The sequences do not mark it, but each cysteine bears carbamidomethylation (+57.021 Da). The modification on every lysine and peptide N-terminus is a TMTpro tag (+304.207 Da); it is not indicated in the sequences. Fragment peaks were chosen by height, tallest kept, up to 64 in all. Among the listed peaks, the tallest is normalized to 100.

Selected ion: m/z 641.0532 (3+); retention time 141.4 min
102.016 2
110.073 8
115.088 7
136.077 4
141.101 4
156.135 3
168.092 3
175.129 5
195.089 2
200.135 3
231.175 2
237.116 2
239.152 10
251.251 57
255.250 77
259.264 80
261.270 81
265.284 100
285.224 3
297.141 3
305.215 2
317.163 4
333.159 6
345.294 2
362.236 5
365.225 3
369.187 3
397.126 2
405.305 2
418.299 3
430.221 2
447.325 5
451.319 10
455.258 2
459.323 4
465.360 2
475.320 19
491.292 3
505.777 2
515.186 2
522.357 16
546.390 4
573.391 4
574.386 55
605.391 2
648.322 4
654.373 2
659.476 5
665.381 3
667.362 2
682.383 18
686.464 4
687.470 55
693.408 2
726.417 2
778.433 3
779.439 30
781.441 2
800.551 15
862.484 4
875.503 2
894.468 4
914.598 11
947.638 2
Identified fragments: {"451.319": "y1 +K", "522.357": "y2 +A", "682.383": "y3 +C", "779.439": "y4 +P", "894.468": "y5 +D", "362.236": "b1 +G", "475.320": "b2 +L", "574.386": "b3 +V", "687.470": "b4 +L", "800.551": "b5 +I", "914.598": "b6 +N", "665.381": "y9-H2O(2+)", "447.325": "a2", "546.390": "a3", "659.476": "a4", "305.215": "tag ion"}
Match: GLVLINIDPCAK [confident, 99%]
PTMs: only the fixed ones | Precursor mass error: +0.7 ppm | Explained intensity: 33% | Bond coverage: 11 of 11 | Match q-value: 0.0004 | Cleavage: one end was not made by the enzyme | Residues the ladder does not order: none

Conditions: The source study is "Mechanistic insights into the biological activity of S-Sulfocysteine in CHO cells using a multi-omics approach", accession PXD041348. Taxon: Cricetulus griseus. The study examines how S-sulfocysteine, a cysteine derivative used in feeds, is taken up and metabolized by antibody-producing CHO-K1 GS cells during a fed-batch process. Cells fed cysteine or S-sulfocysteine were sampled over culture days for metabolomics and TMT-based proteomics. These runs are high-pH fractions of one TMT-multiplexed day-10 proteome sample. Recorded for this sample: run type: fraction series; strain: CHO-K1 GS; material: cells; extract: tryptic peptides, high pH reversed-phase fraction; fraction: fraction 4. Protease for the digest: trypsin. For these measurements the instrument was timsTOF Pro.